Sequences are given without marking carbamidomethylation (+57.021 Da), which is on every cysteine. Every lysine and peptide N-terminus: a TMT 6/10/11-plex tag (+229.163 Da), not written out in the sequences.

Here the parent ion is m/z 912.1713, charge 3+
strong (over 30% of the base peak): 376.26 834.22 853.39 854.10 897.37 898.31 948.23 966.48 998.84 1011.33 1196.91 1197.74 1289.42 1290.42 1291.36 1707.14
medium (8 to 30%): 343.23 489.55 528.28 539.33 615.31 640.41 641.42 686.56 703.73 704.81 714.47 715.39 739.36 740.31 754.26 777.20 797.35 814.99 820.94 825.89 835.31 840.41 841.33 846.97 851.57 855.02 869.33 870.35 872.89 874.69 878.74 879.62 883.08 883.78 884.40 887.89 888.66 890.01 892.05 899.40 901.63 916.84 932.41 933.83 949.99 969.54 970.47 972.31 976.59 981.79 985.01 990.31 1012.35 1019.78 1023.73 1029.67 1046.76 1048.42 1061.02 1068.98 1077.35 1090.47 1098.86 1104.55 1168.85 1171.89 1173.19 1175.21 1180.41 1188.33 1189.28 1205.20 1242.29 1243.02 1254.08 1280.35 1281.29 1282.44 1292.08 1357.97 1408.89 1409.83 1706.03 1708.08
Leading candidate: LGQSVTTIPTVGFNVETVTYK plus a sodium ion in place of a proton (+21.982 Da), site not determined
Estimated confidence: 90%
Marked peaks:
b1+ 343.23
y1+ 376.26
b3+ 528.28
y2+ 539.33
b4+ 615.31
y3+ 640.41
y3+ isotope 641.42
y10++ 704.81
b5+ 714.47
y4+ 739.36
y11++ 754.26
y5+ 840.41
y5+ isotope 841.33
y13++ 853.39
b16++ 948.23
b17++ 998.84
y16++ 1011.33
b8+ 1029.67
y17++ 1061.02
y7+ 1090.47
b19++ 1098.86
y18++ 1104.55
b20++ 1180.41
y20++ 1196.91
y10+ 1408.89
y10+ isotope 1409.83
y13+ 1706.03

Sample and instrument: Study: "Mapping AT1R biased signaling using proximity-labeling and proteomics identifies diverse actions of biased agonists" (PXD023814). Organism of origin: Homo sapiens. The sample: material: cells (streptavidin-enriched proximity-labeled proteins); genotype: doxycycline-inducible AT1R-APEX overexpression; extract: biotin-streptavidin enrichment; method: TMT multiplexed labeling, Orbitrap. Cleaved with trypsin. Fragmented using CID. Expect fragment mass errors of up to 0.5 m/z.